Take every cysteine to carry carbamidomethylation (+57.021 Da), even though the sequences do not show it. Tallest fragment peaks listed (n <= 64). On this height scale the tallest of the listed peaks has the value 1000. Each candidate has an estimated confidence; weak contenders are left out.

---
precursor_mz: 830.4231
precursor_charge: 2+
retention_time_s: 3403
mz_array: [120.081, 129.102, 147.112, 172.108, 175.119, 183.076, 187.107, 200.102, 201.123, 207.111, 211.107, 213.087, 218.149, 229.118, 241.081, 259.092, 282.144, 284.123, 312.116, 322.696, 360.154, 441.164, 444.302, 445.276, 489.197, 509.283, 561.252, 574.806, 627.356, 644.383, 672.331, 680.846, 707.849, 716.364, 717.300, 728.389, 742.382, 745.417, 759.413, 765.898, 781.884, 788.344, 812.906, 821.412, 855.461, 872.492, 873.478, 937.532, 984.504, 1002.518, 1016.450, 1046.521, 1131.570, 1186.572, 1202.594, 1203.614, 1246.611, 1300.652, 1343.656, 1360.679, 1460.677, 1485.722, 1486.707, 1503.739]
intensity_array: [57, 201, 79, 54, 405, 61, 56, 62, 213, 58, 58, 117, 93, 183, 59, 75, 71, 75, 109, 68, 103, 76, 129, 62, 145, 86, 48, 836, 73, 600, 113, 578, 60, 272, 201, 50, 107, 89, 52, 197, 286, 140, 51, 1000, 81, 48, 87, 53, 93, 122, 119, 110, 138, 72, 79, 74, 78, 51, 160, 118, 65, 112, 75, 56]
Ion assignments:
| m/z | ion |
|---|---|
| 120.081 | imm F |
| 175.119 | y(1) |
| 201.123 | a(2) |
| 211.107 | b(2)-H2O |
| 213.087 | internal PD |
| 229.118 | b(2) |
| 282.144 | b(3)-H2O |
| 284.123 | internal APD |
| 360.154 | internal PDF |
| 444.302 | y(3) |
| 489.197 | internal PDFE |
| 574.806 | y(9)^2 |
| 627.356 | y(5)-NH3 |
| 644.383 | y(5) |
| 672.331 | y(11)-NH3^2 |
| 680.846 | y(11)^2 |
| 707.849 | y(12)-NH3^2 |
| 716.364 | y(12)^2 |
| 742.382 | y(6)-NH3 |
| 759.413 | y(6) |
| 765.898 | y(13)^2 |
| 788.344 | b(7) |
| 821.412 | p-H2O^2 |
| 855.461 | y(7)-NH3 |
| 872.492 | y(7) |
| 984.504 | y(8)-NH3 |
| 1016.450 | b(9) |
| 1131.570 | y(9)-NH3 |
| 1246.611 | y(10)-NH3 |
| 1343.656 | y(11)-NH3 |
| 1360.679 | y(11) |
| 1485.722 | b(13) |
Ranked matches:
  EVAPDFELDAELRR - 99%
Intensity explained: 70% | Bonds covered: 9 of 13 | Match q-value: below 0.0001 | Protein: Titin (Ttn, A2ASS6) | Precursor neutral mass: 1658.832 Da | Order taken from the database: P4-D5, F6-E7, A10-E11, L12-R13

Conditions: The material is from Mus musculus. Proteins were digested with trypsin. The mass spectrometer used was Q Exactive HF, with HCD as the fragmentation method.